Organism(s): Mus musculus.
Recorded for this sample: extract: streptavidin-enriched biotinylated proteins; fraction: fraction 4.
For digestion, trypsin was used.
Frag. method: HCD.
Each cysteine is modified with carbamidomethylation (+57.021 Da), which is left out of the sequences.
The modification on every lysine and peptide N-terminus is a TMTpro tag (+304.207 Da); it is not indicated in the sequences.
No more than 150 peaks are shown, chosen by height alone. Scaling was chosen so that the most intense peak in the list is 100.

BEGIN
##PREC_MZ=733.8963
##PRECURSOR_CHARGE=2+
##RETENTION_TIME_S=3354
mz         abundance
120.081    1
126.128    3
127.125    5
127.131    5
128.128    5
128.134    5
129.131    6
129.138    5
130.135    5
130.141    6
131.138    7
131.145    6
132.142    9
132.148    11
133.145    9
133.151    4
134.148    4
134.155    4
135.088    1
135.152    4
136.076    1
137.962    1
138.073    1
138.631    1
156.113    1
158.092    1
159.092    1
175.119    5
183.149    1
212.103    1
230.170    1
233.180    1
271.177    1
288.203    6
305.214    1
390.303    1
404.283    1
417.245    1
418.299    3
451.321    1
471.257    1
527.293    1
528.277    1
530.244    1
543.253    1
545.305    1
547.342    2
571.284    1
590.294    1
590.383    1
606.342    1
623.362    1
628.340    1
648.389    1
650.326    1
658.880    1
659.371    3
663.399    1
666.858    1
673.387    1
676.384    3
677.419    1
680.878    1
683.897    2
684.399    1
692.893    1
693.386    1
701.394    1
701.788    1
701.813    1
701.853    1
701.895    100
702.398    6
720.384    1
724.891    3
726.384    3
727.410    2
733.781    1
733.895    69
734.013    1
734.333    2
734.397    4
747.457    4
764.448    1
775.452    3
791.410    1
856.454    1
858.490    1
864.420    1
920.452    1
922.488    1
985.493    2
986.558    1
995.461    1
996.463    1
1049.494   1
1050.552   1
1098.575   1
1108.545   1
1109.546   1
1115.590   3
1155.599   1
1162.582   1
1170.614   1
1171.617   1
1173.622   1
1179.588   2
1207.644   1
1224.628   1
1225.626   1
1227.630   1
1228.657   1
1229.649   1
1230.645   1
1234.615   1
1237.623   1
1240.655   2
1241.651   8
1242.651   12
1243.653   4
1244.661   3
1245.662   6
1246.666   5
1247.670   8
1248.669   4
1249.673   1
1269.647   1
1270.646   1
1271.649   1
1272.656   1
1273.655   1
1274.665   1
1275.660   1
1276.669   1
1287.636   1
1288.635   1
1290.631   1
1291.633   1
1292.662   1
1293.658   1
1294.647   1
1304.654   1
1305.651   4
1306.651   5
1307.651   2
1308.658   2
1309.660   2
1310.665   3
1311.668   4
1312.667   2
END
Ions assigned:
- y1 +R, 175.12
- y2 +L, 288.20
- y3 +E, 417.25
- y4 +Q, 545.31
- y6 +VM[Oxidation], 791.41
- y7 +E, 920.45
- y8 +E, 1049.49
- b1 +L, 418.30
- b2 +E, 547.34
- b3 +E, 676.38
- b4 +V, 775.45
- b5 +M[Oxidation], 922.49
- b6 +Q, 1050.55
- b7 +E, 1179.59
- b8 +L, 1292.66
- y1-NH3, 158.09
- y2-NH3, 271.18
- y4-H2O, 527.29
- y4-NH3, 528.28
- y5-CH4SO, 628.34
- y6-CH4SO, 727.41
- y7-CH4SO, 856.45
- y8-CH4SO, 985.49
- b5-CH4SO, 858.49
- b7-CH4SO, 1115.59
- a1, 390.30
- a3, 648.39
- a4, 747.46
- p-CH4SO^2+, 701.90
- p-H2O^2+, 724.89
- p^2+, 733.90
- intact tag, 305.21
- reporter, 126.13
- reporter, 127.13
- reporter, 127.13
- reporter, 128.13
- reporter, 128.13
- reporter, 129.13
- reporter, 129.14
- reporter, 130.14
- reporter, 130.14
- reporter, 131.14
- reporter, 131.15
- reporter, 132.14
- reporter, 132.15
- reporter, 133.15
- reporter, 133.15
- reporter, 134.15
- reporter, 134.16
- reporter, 135.15
- p-CH4SO^2+ M+1, 702.40
- p^2+ M+1, 734.40
- b8 M+1, 1293.66
Top hit: LEEVM[Oxidation]QELR (prob. 0.90)
Modifications: oxidation on M5 | Formula: C56[13C]7H108N14[15N]2O21S | Calculated mass: 1465.7771 Da | Matched intensity: 72% | Backbone bonds with an ion: 8 of 8 | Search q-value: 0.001 | Taxon: Mus musculus | Measured neutral mass: 1465.778 Da